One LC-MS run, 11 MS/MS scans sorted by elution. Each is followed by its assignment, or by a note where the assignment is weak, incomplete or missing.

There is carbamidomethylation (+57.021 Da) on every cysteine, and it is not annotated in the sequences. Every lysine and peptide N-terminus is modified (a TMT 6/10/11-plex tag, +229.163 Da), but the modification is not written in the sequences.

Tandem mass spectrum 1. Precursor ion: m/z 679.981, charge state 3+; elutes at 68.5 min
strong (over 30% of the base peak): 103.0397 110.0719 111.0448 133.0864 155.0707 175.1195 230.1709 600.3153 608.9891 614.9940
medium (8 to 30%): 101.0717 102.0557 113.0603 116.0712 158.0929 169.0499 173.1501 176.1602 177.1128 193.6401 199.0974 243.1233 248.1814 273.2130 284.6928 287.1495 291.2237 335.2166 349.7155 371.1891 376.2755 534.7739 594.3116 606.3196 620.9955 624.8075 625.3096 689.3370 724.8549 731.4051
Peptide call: RIS[+79.9663]ETS[+79.9663]EDQTLVDR (uncertain) or RIS[+79.9663]ET[+79.9663]SEDQTLVDR (outside chance) or RISET[+79.9663]S[+79.9663]EDQTLVDR (outside chance)
From protein: Histamine H1 receptor (Hrh1, P70174)
Labelled peaks under the best match: 175.1195 -> y1, 230.1709 -> intact tag, 284.6928 -> b3-H3PO4 2+, 102.0557 -> imm E, 193.6401 -> b1 2+, 731.4051 -> y6, 158.0929 -> y1-NH3, 101.0717 -> imm Q

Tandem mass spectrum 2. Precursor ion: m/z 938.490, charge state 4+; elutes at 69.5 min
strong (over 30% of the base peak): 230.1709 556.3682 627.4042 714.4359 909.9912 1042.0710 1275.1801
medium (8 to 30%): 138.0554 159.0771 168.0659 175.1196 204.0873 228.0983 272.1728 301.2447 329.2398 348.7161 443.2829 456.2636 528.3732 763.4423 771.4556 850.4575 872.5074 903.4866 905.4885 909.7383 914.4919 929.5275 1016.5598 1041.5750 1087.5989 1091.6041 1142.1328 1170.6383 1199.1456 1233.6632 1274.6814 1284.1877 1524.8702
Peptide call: VGGLASGTGSATS[+79.9663]GGTVGEQSRPGAQEQLATKPR (outside chance) or VGGLASGTGSATSGGT[+79.9663]VGEQSRPGAQEQLATKPR (outside chance) or VGGLASGTGSAT[+79.9663]SGGTVGEQSRPGAQEQLATKPR (outside chance) or VGGLASGTGSATSGGTVGEQS[+79.9663]RPGAQEQLATKPR (outside chance)
Labelled peaks under the best match: 230.1709 -> intact tag, 556.3682 -> b4, 627.4042 -> b5, 1042.0710 -> y17 2+ isotope, 714.4359 -> b6, 1170.6383 -> b12-H2O, 443.2829 -> b3, 771.4556 -> b7, 329.2398 -> b1, 528.3732 -> a4, 272.1728 -> y2, 1041.5750 -> y17 2+, 1016.5598 -> b10, 301.2447 -> a1, 929.5275 -> b9, 1524.8702 -> y12, 1087.5989 -> b11, 872.5074 -> b8, 175.1196 -> y1

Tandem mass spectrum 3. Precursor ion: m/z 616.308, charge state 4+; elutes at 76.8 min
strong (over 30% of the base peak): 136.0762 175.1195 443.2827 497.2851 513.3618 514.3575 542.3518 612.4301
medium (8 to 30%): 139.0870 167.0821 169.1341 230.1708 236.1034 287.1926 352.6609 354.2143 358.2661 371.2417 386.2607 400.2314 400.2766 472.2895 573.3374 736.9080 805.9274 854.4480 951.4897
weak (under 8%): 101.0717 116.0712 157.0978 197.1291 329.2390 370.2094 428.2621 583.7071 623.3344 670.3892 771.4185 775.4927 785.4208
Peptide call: GVGVPSS[+79.9663]PVRAPPDS[+79.9663]PTTPVR (favoured) or GVGVPS[+79.9663]SPVRAPPDS[+79.9663]PTTPVR (outside chance)
From protein: Tau-tubulin kinase 1 (Ttbk1, Q6PCN3)
Labelled peaks under the best match: 443.2827 -> b3, 542.3518 -> b4, 514.3575 -> a4, 175.1195 -> y1, 371.2417 -> y3, 573.3374 -> y5, 230.1708 -> intact tag, 472.2895 -> y4, 386.2607 -> b2, 358.2661 -> a2, 354.2143 -> y3-NH3, 169.1341 -> int(VP-CO), 287.1926 -> b1, 951.4897 -> y9-H3PO4, 197.1291 -> int(VP), 157.0978 -> int(VG), 670.3892 -> y6, 623.3344 -> b10 2+, 370.2094 -> y7-H3PO4 2+

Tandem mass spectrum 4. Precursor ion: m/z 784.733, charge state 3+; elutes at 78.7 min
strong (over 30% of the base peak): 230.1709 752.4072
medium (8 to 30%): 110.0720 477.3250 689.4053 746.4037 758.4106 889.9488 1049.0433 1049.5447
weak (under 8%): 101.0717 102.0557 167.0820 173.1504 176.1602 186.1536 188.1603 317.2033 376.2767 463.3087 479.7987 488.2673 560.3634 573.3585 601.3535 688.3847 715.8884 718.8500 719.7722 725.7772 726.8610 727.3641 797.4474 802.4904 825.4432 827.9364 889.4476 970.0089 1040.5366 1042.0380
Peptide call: SNGLSHS[+79.9663]WSERIPDTK (favoured) or SNGLSHSWS[+79.9663]ERIPDTK (outside chance)
From protein: Disintegrin and metalloproteinase domain-containing protein 22 (Adam22, Q9R1V6)
Labelled peaks under the best match: 230.1709 -> intact tag, 477.3250 -> y2, 689.4053 -> y4, 110.0720 -> imm H, 376.2767 -> y1, 688.3847 -> b5, 601.3535 -> b4, 727.3641 -> b11-H3PO4 2+ isotope, 726.8610 -> b11-H3PO4 2+, 317.2033 -> b1, 488.2673 -> b3, 479.7987 -> y6 2+, 825.4432 -> b6, 802.4904 -> y5, 573.3585 -> a4, 102.0557 -> imm E, 889.4476 -> b14-H3PO4 2+, 797.4474 -> a6

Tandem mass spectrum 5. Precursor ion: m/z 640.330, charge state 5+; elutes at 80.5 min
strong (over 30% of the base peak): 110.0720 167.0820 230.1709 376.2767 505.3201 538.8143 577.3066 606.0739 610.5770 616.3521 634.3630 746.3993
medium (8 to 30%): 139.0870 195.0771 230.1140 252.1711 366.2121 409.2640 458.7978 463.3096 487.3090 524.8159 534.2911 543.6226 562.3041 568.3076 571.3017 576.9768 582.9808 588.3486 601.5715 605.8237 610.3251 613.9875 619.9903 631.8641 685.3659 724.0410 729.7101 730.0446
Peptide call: TKEVCVSGGDHTQLTDLS[+79.9663]PEEK (favoured) or TKEVCVSGGDHTQLT[+79.9663]DLSPEEK (outside chance) or TKEVCVSGGDHT[+79.9663]QLTDLSPEEK (outside chance)
From protein: A-kinase anchor protein 12 (Akap12, Q9WTQ5)
Labelled peaks under the best match: 110.0720 -> imm H, 746.3993 -> b10 2+, 505.3201 -> y2, 376.2767 -> y1, 230.1709 -> intact tag, 634.3630 -> y3, 577.3066 -> b12 3+, 538.8143 -> b5 2+, 616.3521 -> y3-H2O, 730.0446 -> b16 3+ isotope, 619.9903 -> b13 3+, 409.2640 -> b3 2+, 458.7978 -> b4 2+, 543.6226 -> b11 3+, 230.1140 -> int(TQ), 588.3486 -> b6 2+, 487.3090 -> y2-H2O, 366.2121 -> y4 2+, 631.8641 -> b7 2+, 729.7101 -> b16 3+

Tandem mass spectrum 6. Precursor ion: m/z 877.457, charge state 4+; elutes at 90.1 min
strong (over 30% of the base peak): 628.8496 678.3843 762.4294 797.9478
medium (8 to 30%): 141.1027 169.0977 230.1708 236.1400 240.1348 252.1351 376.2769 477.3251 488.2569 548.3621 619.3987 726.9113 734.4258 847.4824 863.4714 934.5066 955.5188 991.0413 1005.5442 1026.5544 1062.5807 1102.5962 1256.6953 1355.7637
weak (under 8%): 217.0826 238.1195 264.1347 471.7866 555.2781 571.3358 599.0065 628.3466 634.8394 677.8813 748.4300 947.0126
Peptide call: EEPKQADVPAAVTDAAATT[+79.9663]PAAEDAATK (favoured) or EEPKQADVPAAVTDAAAT[+79.9663]TPAAEDAATK (outside chance)
From protein: Neuromodulin (Gap43, P06837)
Labelled peaks under the best match: 628.8496 -> b7 2+, 678.3843 -> b8 2+, 797.9478 -> b11 2+, 762.4294 -> b10 2+, 477.3251 -> y2, 955.5188 -> b14 2+, 847.4824 -> b12 2+, 548.3621 -> y3, 230.1708 -> intact tag, 376.2769 -> y1, 169.0977 -> int(PA), 619.3987 -> y4, 240.1348 -> int(PAA), 734.4258 -> y5, 934.5066 -> y7, 863.4714 -> y6, 1102.5962 -> y9, 141.1027 -> int(PA-CO), 1005.5442 -> y8, 1256.6953 -> b7, 1026.5544 -> b16 2+, 1355.7637 -> b8, 488.2569 -> b2, 991.0413 -> b15 2+, 726.9113 -> b9 2+, 947.0126 -> b14-NH3 2+, 217.0826 -> int(TD), 555.2781 -> int(PAAVTD), 571.3358 -> b6 2+, 471.7866 -> b4 2+

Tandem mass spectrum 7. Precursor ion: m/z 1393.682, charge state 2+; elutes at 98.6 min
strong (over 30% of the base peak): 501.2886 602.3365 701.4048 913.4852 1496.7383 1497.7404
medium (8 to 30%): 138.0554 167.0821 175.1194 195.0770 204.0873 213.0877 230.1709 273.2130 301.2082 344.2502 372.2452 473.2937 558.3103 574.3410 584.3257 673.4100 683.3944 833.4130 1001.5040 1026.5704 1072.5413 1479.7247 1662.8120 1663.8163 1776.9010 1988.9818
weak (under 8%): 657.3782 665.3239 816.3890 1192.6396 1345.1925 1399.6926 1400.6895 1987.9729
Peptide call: AAETVPDLPS[+79.9663]PPTEAPAPASNTSTR (secure)
From protein: TOM1-like protein 2 (Tom1l2, Q5SRX1)
Labelled peaks: 602.3365 -> b4, 701.4048 -> b5, 501.2886 -> b3, 1497.7404 -> y15 isotope, 913.4852 -> b7, 1496.7383 -> y15, 372.2452 -> b2, 230.1709 -> intact tag, 673.4100 -> a5, 301.2082 -> b1, 1001.5040 -> y10, 1663.8163 -> y17-H3PO4 isotope, 683.3944 -> b5-H2O, 584.3257 -> b4-H2O, 1072.5413 -> y11, 574.3410 -> a4, 1662.8120 -> y17-H3PO4, 273.2130 -> a1, 833.4130 -> y8, 1026.5704 -> b8, 175.1194 -> y1, 473.2937 -> a3, 344.2502 -> a2, 213.0877 -> int(PD), 1479.7247 -> y15-NH3, 1400.6895 -> y14 isotope, 1987.9729 -> y20-H3PO4, 1399.6926 -> y14, 816.3890 -> y8-NH3, 665.3239 -> y6, 1192.6396 -> b10-H3PO4

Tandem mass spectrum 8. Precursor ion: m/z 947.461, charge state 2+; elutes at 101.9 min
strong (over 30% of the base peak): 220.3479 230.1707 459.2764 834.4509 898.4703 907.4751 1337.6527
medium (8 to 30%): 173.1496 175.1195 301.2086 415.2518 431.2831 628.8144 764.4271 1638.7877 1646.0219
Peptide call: AGTPAHES[+79.9663]PQSSIFR (probable)
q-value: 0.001
Labelled peaks: 898.4703 -> p-H3PO4 2+, 834.4509 -> y7, 230.1707 -> intact tag, 459.2764 -> b3, 1337.6527 -> y12-H3PO4, 431.2831 -> a3, 175.1195 -> y1, 301.2086 -> b1, 764.4271 -> b6

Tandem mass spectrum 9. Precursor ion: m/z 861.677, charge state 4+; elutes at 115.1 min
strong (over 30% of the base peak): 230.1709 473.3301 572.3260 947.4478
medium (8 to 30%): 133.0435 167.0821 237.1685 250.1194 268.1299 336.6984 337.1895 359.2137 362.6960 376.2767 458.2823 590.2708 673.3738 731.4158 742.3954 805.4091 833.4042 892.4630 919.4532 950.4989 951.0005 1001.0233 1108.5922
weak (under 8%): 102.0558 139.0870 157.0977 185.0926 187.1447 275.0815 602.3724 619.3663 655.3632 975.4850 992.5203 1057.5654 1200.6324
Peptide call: EVNTCNPSTITGTLSRLS[+79.9663]LDEDEEPK (uncertain) or EVNTCNPSTITGTLS[+79.9663]RLSLDEDEEPK (outside chance) or EVNTCNPSTITGT[+79.9663]LSRLSLDEDEEPK (outside chance)
From protein: Adhesion G protein-coupled receptor B2 (Adgrb2, Q8CGM1)
Labelled peaks under the best match: 473.3301 -> y2, 947.4478 -> b6, 230.1709 -> intact tag, 572.3260 -> b3, 833.4042 -> b5, 359.2137 -> b1, 673.3738 -> b4, 1001.0233 -> y16-H3PO4 2+, 376.2767 -> y1, 458.2823 -> b2, 951.0005 -> y15-H3PO4 2+ isotope, 237.1685 -> y2 2+, 950.4989 -> y15-H3PO4 2+, 167.0821 -> int(PS-H2O), 731.4158 -> y4, 133.0435 -> imm C(cam), 805.4091 -> a5, 919.4532 -> a6, 975.4850 -> y6, 102.0558 -> imm E, 157.0977 -> int(PS-CO), 275.0815 -> int(CN), 185.0926 -> int(PS), 602.3724 -> y3, 1057.5654 -> y17-H3PO4 2+, 655.3632 -> b4-H2O

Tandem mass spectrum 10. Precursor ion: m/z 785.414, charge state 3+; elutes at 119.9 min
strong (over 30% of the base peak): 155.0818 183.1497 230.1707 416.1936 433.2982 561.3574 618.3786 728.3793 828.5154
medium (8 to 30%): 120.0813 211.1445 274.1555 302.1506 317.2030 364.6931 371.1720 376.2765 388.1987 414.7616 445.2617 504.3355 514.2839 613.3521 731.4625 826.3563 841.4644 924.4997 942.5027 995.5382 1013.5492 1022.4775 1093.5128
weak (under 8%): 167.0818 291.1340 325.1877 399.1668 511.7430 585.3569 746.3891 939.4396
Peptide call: SQS[+79.9663]VDITAPGFNPLGGAGK (secure)
From protein: Oxidation resistance protein 1 (Oxr1, Q4KMM3)
Labelled peaks: 618.3786 -> y5, 828.5154 -> y7, 728.3793 -> b5-H3PO4, 155.0818 -> int(PG), 433.2982 -> y2, 230.1707 -> intact tag, 183.1497 -> int(PL-CO), 416.1936 -> int(PGFN), 561.3574 -> y4, 120.0813 -> imm F, 826.3563 -> b5, 514.2839 -> b3-H3PO4, 613.3521 -> b4-H3PO4, 731.4625 -> y6, 302.1506 -> int(PGF), 1013.5492 -> b8-H3PO4, 504.3355 -> y3, 1022.4775 -> b7-H2O, 942.5027 -> b7-H3PO4, 376.2765 -> y1, 445.2617 -> b2, 841.4644 -> b6-H3PO4, 211.1445 -> int(PL), 1093.5128 -> b8-H2O, 414.7616 -> y7 2+, 317.2030 -> b1, 939.4396 -> b6, 325.1877 -> int(NPL)

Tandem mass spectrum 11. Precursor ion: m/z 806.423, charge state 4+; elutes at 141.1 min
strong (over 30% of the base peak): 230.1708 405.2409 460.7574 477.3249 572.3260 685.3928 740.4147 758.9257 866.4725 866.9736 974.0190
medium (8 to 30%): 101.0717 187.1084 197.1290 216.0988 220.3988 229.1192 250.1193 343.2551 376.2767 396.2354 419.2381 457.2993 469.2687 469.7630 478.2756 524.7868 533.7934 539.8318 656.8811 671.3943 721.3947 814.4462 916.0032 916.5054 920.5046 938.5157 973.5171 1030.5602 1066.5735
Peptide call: LGGDVS[+79.9663]PTQIDVSQFGSFKEDTK (secure)
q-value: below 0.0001 | From protein: Microtubule-associated protein 1B (Map1b, P14873)
Labelled peaks: 572.3260 -> b4, 230.1708 -> intact tag, 740.4147 -> b6-H3PO4, 866.9736 -> y11 2+ isotope, 477.3249 -> y2, 758.9257 -> y9 2+, 974.0190 -> y13 2+ isotope, 866.4725 -> y11 2+, 685.3928 -> y8 2+, 101.0717 -> imm Q, 973.5171 -> y13 2+, 376.2767 -> y1, 814.4462 -> y10-NH3 2+, 916.5054 -> y12 2+ isotope, 187.1084 -> int(VS), 671.3943 -> b5, 216.0988 -> int(SQ), 938.5157 -> b8-H3PO4, 916.0032 -> y12 2+, 721.3947 -> y4, 539.8318 -> y5 2+, 1066.5735 -> b9-H3PO4, 656.8811 -> y7 2+, 229.1192 -> int(ID), 343.2551 -> b1, 457.2993 -> b3

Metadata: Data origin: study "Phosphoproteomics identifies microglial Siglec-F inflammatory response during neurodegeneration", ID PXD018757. The sample under study is from Mus musculus. Phosphoproteomics of mouse models of neurodegeneration (CK-p25, 5XFAD, Tau P301S) in hippocampus and cortex, compared with wild-type or control mice. TMT-multiplexed peptides were enriched for phosphotyrosine, MAPK/CDK substrate motifs or global phosphopeptides. Conditions of this sample: method: TMT labelled, phosphopeptide enrichment, LC-MS/MS. Proteins were cut into peptides with trypsin. Fragment ions were generated by HCD.